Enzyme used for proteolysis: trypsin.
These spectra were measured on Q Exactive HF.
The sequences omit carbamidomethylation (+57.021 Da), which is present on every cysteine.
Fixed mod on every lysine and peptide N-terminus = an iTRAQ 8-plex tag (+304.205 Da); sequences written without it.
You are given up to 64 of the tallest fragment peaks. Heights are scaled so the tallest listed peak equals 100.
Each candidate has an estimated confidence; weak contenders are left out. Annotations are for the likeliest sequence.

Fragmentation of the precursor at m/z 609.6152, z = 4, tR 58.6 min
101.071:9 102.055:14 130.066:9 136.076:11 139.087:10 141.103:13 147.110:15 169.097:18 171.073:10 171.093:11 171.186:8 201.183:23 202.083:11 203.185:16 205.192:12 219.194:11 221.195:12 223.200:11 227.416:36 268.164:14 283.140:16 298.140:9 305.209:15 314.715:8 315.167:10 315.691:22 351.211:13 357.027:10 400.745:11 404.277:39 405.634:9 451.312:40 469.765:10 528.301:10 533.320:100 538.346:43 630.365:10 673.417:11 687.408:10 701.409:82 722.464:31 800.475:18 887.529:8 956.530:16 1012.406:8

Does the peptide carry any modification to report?
No modification to report.

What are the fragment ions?
ion	m/z
y1 +K	451.312
y2 +S	538.346
y4 +LA	722.464
b1 +V	404.277
b2 +E	533.320
b3 +P	630.365
b4 +A	701.409
b5 +V	800.475
b7-H2O	956.530
a4	673.417
int(PA)	169.097
int(PAV)	268.164
int(EPA)	298.140
immonium Q	101.071
immonium E	102.055
tag ion	305.209

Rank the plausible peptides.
{"VEPAVSSVVNSIQVLASK": "99%"}

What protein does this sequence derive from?
Ribosome-binding protein 1 (RRBP1, A0A452FQ35), residues 149 to 166; the same sequence is also encoded elsewhere (other genes: 1).

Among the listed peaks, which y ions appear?
y1, y2 and y4.

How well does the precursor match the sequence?
Error +2.5 ppm vs. calculated m/z 609.6137.

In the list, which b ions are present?
b1, b2, b3, b4 and b5.